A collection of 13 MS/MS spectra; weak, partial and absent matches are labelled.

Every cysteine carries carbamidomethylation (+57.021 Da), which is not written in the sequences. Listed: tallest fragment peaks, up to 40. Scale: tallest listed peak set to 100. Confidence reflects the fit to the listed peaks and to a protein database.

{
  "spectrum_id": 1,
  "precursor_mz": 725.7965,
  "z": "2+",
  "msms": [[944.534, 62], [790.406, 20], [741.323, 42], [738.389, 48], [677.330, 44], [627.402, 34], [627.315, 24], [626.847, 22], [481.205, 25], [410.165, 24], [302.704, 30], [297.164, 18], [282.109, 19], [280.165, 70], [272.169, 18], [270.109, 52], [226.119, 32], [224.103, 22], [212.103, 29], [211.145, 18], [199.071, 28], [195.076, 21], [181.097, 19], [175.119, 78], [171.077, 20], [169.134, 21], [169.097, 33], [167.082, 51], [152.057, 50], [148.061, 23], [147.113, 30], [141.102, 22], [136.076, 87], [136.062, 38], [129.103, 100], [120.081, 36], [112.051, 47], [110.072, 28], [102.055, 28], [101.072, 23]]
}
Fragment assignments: y(1) 147.113; y(7) 741.323; y(1)-H2O 129.103; y(7)-CH4SO 677.330; y(8)-CH4SO 790.406; b(2)-H3PO4 199.071; b(3)-H3PO4 270.109; E immonium 102.055; F immonium 120.081
Best hit: S[+79.9663]EAGTAIGAGDM[+15.9949]FK (0.85); or SEAGT[+79.9663]AIGAGDM[+15.9949]FK (0.05)
Monoisotopic mass: 1449.5847 Da
Matched intensity: 26%
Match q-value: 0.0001

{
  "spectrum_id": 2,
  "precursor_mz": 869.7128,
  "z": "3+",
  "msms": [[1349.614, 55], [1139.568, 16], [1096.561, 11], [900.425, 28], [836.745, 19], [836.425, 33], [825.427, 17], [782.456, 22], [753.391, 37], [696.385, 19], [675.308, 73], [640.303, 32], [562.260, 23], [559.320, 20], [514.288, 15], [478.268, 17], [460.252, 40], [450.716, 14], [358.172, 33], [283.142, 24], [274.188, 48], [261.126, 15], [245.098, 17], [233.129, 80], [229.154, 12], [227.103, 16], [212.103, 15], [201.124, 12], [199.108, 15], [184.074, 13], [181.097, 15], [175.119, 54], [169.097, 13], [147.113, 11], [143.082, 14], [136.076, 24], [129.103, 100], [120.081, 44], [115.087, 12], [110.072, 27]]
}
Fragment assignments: y(1) 175.119; y(2) 274.188; y(4) 460.252; y(5) 559.320; y(6) 696.385; y(7) 825.427; b(3) 358.172; b(6) 640.303; b(7) 753.391; b(8) 900.425; b(8)(2+) 450.716; y(10)-H3PO4(2+) 562.260; y(12)-H3PO4 1349.614; y(12)-H3PO4(2+) 675.308; b(8)-CH4SO 836.425; int(PE-CO) 199.108; int(PN) 212.103; int(PE) 227.103; int(M[+15.9949]P) 245.098; int(IM[+15.9949]) 261.126; int(PNA) 283.142; H immonium 110.072; Y immonium 136.076
Best hit: KNDPNAIM[+15.9949]PYPES[+79.9663]NDEHVGEVR (0.99)
Monoisotopic mass: 2606.1108 Da
Matched intensity: 61%
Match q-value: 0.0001

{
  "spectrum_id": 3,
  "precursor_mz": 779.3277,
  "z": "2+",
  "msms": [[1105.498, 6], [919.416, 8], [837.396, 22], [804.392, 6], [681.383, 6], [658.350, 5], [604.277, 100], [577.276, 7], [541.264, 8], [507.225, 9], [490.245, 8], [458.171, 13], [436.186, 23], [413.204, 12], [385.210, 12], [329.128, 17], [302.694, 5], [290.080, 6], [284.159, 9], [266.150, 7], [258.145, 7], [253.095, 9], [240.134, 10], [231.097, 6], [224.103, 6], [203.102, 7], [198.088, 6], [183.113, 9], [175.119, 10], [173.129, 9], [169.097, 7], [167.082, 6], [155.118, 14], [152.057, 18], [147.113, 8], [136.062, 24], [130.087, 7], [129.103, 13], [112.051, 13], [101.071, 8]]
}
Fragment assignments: y(1) 147.113; y(3) 436.186; y(4) 507.225; y(5) 604.277; y(7) 804.392; y(8) 919.416; y(1)-H2O 129.103; y(1)-NH3 130.087; y(2)-H2O 258.145; b(2)-H3PO4 183.113; b(3)-H3PO4 284.159; b(4)-H3PO4 413.204; b(5)-H3PO4 541.264; a(2) 253.095; int(PA) 169.097; int(TE-CO) 203.102; int(TE) 231.097; int(CE) 290.080; int(PAC) 329.128; int(PACE) 458.171; Q immonium 101.071
Best hit: S[+79.9663]ITEQDSIPACEK (0.65); or SIT[+79.9663]EQDSIPACEK (0.35)

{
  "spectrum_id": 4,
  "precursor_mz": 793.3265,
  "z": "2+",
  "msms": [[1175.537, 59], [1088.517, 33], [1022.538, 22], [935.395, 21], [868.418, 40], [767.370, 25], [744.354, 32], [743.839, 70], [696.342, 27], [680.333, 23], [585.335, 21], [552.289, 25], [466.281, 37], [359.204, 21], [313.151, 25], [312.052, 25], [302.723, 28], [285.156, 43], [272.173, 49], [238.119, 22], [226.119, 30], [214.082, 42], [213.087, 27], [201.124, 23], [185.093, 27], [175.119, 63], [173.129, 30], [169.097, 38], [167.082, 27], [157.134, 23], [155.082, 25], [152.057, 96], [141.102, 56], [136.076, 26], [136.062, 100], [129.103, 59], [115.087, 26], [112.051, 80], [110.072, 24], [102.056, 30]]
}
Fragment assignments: y(1) 175.119; y(2) 272.173; y(3) 359.204; y(6) 680.333; y(7) 767.370; y(8) 868.418; y(11) 1175.537; b(3)-H3PO4 214.082; b(4)-H3PO4 313.151; Y immonium 136.076
Best hit: SGS[+79.9663]VSGYTSAYSSPR (0.65); or S[+79.9663]GSVSGYTSAYSSPR (0.35)

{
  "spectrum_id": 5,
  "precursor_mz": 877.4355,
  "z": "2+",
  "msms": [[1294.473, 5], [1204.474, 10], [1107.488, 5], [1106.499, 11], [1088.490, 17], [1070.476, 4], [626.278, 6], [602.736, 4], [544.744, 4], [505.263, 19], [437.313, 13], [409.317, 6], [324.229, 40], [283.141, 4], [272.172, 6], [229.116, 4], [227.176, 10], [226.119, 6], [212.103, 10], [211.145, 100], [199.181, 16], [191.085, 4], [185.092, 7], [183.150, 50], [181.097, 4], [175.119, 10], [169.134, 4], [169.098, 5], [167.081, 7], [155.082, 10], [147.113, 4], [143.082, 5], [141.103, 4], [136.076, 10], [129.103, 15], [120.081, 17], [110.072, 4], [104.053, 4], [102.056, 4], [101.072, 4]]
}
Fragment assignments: y(1) 147.113; y(5) 505.263; y(12) 1204.474; y(12)(2+) 602.736; b(2) 227.176; b(3) 324.229; b(4) 437.313; y(1)-H2O 129.103; y(12)-H3PO4 1106.499; a(2) 199.181; a(4) 409.317
Best hit: IIPLLPSSSSSS[+79.9663]PSSSK (0.40); or IIPLLPS[+79.9663]SSSSSPSSSK (0.10); or IIPLLPSSS[+79.9663]SSSPSSSK (0.10); or IIPLLPSSSS[+79.9663]SSPSSSK (0.10)

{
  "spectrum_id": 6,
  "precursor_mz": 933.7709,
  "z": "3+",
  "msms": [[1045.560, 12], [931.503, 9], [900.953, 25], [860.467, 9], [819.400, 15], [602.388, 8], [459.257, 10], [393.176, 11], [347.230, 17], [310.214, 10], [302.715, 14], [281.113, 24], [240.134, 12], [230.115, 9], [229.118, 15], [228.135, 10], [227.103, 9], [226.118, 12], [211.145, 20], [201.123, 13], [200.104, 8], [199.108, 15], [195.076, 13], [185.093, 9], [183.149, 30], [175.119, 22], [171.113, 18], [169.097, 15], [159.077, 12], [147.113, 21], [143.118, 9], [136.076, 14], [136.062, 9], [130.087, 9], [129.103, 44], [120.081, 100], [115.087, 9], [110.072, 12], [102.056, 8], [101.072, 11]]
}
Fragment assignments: y(1) 147.113; y(3) 347.230; y(6) 602.388; y(8) 860.467; y(9) 931.503; y(10) 1045.560; y(1)-H2O 129.103; y(1)-NH3 130.087; E immonium 102.056
Best hit: STPT[+79.9663]PAASGTAT[+79.9663]PIVELNAEEAALSLK (0.15); or ST[+79.9663]PTPAASGTAT[+79.9663]PIVELNAEEAALSLK (0.10); or S[+79.9663]TPTPAASGTAT[+79.9663]PIVELNAEEAALSLK (0.05)

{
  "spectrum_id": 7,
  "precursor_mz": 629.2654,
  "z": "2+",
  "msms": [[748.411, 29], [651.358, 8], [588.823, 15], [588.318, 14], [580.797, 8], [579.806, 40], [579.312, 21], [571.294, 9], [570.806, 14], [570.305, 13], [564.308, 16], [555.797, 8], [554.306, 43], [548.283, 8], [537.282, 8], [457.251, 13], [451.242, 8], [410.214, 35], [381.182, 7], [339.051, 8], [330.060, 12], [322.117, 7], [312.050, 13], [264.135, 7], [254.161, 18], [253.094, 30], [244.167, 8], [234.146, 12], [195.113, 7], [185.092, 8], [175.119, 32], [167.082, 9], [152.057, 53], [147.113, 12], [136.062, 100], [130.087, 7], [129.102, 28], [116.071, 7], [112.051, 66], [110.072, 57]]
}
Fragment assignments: y(1) 147.113; y(2) 234.146; y(3) 381.182; b(2) 253.094; y(1)-H2O 129.102; y(1)-NH3 130.087; b(3)-H3PO4 322.117; H immonium 110.072
Best hit: HDS[+79.9663]LSGVTM[+15.9949]SK (0.75); or HDSLS[+79.9663]GVTM[+15.9949]SK (0.15); or HDSLSGVT[+79.9663]M[+15.9949]SK (0.05)

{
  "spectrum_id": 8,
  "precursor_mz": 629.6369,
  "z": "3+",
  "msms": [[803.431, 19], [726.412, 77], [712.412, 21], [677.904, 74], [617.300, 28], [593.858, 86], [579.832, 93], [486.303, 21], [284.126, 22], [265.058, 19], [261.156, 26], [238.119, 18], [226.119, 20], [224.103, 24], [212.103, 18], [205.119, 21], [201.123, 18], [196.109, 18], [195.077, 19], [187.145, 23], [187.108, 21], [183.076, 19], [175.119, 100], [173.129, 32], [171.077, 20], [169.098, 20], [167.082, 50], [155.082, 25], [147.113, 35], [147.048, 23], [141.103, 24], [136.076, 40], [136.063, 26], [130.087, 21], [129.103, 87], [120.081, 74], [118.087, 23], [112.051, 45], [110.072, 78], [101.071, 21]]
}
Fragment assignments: y(1) 175.119; y(11)(2+) 593.858; y(13)(2+) 677.904; y(14)-H3PO4(2+) 712.412; b(2)-H3PO4 171.077
Best hit: ST[+79.9663]PS[+79.9663]PAPTGPLPRPPVR (0.60); or S[+79.9663]TPS[+79.9663]PAPTGPLPRPPVR (0.30)

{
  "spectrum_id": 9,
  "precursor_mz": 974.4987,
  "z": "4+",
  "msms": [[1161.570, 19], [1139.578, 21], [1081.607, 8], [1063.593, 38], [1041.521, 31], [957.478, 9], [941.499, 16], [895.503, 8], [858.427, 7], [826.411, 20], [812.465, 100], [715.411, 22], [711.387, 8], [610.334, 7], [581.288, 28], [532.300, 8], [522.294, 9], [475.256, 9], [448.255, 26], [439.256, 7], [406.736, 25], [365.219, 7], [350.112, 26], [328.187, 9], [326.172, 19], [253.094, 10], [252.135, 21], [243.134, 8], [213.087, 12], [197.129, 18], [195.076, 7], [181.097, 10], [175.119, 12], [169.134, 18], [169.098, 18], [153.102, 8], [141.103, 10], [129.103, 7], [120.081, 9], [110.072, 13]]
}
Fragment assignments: y(1) 175.119; y(7) 715.411; y(8) 812.465; y(8)(2+) 406.736; y(11) 1161.570; y(11)(2+) 581.288; b(3) 328.187; b(4) 475.256; b(6) 711.387; b(7) 826.411; b(16)(2+) 858.427; b(18)(2+) 957.478; b(20)(2+) 1041.521; b(22)(2+) 1139.578; y(9)-H3PO4 895.503; y(9)-H3PO4(2+) 448.255; y(11)-H3PO4 1063.593; y(11)-H3PO4(2+) 532.300; int(PA-CO) 141.103; int(PA) 169.098; int(PV-CO) 169.134; int(PV) 197.129; int(DP) 213.087; int(IE) 243.134; int(HD) 253.094; int(PAT[+79.9663]) 350.112; int(PAPV) 365.219; int(PVIE) 439.256; H immonium 110.072; F immonium 120.081
Best hit: VDLFVHDPSEPAISHAPTPAPVIETIPAT[+79.9663]PPASSVVR (0.90)
Monoisotopic mass: 3893.9605 Da
Matched intensity: 83%
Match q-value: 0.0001

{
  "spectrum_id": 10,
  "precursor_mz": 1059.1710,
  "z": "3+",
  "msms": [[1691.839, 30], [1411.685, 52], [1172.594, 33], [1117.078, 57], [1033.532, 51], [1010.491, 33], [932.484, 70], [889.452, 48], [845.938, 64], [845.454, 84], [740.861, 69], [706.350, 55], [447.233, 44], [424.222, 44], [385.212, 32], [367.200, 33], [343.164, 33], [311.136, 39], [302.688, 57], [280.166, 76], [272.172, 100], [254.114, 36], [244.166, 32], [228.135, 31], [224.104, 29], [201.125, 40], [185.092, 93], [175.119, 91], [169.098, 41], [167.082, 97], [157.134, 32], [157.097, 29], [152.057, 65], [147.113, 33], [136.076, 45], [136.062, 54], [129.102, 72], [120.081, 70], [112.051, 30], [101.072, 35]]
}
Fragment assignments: y(1) 175.119; y(4) 447.233; y(8) 845.454; y(9) 932.484; y(10) 1033.532; y(14) 1411.685; y(14)(2+) 706.350; y(15)-H3PO4(2+) 740.861; y(17)-H3PO4(2+) 845.938; y(18)-H3PO4(2+) 889.452; y(23)-H3PO4(2+) 1117.078; b(3)-H2O 224.104; b(4)-H2O 311.136; b(5)-H2O 424.222; int(PSSA) 343.164; int(SPSL) 385.212; Q immonium 101.072
Best hit: GSPSLSTSQPSSAISPLS[+79.9663]PSGHTSPSTLSANR (0.90)
Monoisotopic mass: 3174.4830 Da
Matched intensity: 44%

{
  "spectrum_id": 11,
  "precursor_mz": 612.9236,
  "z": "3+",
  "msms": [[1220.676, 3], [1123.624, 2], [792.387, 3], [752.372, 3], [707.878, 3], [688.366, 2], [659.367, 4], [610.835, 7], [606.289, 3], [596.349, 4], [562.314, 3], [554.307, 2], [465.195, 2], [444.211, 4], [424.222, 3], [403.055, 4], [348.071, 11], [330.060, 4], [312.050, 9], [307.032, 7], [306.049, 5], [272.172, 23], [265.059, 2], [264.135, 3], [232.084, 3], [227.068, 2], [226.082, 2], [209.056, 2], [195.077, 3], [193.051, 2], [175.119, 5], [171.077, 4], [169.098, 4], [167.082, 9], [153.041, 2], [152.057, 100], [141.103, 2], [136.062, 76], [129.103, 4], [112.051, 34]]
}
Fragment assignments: y(1) 175.119; y(2) 272.172; b(2) 169.098; b(7)-H3PO4 606.289; a(2) 141.103
Best hit: APSPS[+79.9663]PSPAPPSGSST[+79.9663]PR (0.10); or APS[+79.9663]PSPSPAPPSGSST[+79.9663]PR (0.10); or APSPSPSPAPPSGS[+79.9663]ST[+79.9663]PR (0.05); or APSPSPS[+79.9663]PAPPSGSST[+79.9663]PR (0.05)

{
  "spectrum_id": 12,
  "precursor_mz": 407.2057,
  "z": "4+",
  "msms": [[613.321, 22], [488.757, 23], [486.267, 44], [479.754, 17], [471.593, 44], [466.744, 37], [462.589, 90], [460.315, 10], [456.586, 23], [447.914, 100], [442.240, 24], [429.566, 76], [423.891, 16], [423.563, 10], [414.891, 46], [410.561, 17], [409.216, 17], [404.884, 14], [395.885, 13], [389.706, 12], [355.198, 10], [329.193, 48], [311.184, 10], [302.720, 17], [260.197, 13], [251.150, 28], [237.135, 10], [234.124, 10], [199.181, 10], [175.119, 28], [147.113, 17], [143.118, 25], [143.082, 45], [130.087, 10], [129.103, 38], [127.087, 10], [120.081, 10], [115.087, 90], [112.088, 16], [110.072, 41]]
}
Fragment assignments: y(1) 175.119; y(3) 329.193; y(6)(2+) 355.198; y(6)(3+) 237.135; b(2) 143.082; y(3)-H2O 311.184; y(7)-H3PO4(2+) 389.706; y(9)-H3PO4(2+) 488.757; a(2) 115.087; H immonium 110.072; R-NH3 immonium 112.088
Best hit: AAVGPRPTS[+79.9663]SHRPGR (0.65); or AAVGPRPT[+79.9663]SSHRPGR (0.15); or AAVGPRPTSS[+79.9663]HRPGR (0.10)

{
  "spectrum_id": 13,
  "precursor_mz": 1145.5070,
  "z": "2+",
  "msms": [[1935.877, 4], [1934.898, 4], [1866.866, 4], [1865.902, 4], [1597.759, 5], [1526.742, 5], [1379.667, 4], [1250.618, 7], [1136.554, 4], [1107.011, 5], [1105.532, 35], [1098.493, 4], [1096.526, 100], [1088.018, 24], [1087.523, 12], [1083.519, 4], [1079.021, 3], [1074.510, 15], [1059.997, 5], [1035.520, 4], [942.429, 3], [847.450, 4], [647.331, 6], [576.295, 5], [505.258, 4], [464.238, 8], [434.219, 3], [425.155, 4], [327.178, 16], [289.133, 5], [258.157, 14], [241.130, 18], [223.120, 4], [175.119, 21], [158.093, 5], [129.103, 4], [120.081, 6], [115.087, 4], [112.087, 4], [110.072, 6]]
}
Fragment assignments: y(1) 175.119; y(3) 434.219; y(4) 505.258; y(5) 576.295; y(6) 647.331; y(8) 847.450; y(10) 1035.520; y(12) 1250.618; y(13) 1379.667; y(14) 1526.742; y(15) 1597.759; b(2) 258.157; b(3) 425.155; y(1)-NH3 158.093; y(2)-NH3 289.133; y(18)-H3PO4 1934.898; b(2)-NH3 241.130; b(3)-H3PO4 327.178; b(4)-H3PO4 464.238; b(8)-H3PO4 942.429; parent-H3PO4(2+) 1096.526; H immonium 110.072; R-NH3 immonium 112.087; F immonium 120.081
Best hit: TRS[+79.9663]HMAFENTSTSIAAAQMR (0.95)
Monoisotopic mass: 2289.0032 Da
Matched intensity: 66%

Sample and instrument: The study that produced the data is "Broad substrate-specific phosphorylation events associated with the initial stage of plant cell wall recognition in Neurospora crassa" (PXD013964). Organism(s): Neurospora crassa. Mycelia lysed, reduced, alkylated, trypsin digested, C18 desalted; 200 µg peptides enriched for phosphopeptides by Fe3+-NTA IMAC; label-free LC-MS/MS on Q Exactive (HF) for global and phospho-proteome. Protease used: trypsin.